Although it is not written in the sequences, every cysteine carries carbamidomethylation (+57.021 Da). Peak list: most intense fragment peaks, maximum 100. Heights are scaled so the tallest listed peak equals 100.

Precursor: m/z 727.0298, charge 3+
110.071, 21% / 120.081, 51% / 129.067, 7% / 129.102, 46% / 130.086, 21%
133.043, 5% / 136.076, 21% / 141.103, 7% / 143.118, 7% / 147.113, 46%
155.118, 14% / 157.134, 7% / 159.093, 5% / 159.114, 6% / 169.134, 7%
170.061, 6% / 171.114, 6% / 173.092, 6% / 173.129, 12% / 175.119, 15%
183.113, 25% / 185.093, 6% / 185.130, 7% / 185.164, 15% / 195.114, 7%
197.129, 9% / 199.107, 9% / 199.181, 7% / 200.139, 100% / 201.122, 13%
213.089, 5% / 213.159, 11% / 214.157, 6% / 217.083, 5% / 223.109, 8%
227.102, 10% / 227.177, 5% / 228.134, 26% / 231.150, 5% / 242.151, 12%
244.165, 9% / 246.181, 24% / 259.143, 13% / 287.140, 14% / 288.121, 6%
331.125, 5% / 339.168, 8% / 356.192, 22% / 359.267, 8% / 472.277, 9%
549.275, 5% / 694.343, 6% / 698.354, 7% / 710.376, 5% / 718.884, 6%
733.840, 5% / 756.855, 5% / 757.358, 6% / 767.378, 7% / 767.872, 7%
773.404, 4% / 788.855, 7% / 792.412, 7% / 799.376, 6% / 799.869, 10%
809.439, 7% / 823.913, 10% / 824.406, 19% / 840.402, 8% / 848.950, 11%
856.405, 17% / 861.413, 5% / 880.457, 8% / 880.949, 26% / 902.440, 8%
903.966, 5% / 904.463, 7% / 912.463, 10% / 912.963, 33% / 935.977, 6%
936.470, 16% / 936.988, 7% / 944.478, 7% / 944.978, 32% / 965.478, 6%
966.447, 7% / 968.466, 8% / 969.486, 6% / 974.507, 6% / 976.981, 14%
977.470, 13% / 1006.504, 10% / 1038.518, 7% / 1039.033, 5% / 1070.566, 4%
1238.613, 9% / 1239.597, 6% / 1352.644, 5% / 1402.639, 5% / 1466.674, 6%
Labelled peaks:
147.113: y1
246.181: y2
359.267: y3
965.478: y8
799.376: y13^2
912.463: y15^2
228.134: b2
356.192: b3
129.102: y1-H2O
130.086: y1-NH3
339.168: b3-NH3
200.139: a2
331.125: internal SQD
Interpretation: NLQLLM(ox)DRVDEM(ox)SQDIVK
Certainty: very likely
Modified residues: oxidation on M6 and oxidation on M12; Formula: C90H155N25O33S2; Monoisotopic mass: 2178.0661 Da; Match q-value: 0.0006; From protein: Eukaryotic translation initiation factor 3 subunit H (EIF3H, O15372); Protein positions: 242-259; Organism: Homo sapiens; Residues the ladder does not order: N1-L2, M6-D10, E11-D15

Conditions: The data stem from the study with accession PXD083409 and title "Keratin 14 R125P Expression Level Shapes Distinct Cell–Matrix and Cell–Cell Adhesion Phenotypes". Sample organism: Homo sapiens. Experimental condition: material: integrin adhesion complexes from keratinocytes; time: 72 h culture; extract: DTBP-crosslinked integrin adhesion complex isolation, in-gel trypsin digestion. For digestion, trypsin was used. Data were collected on Q Exactive HF.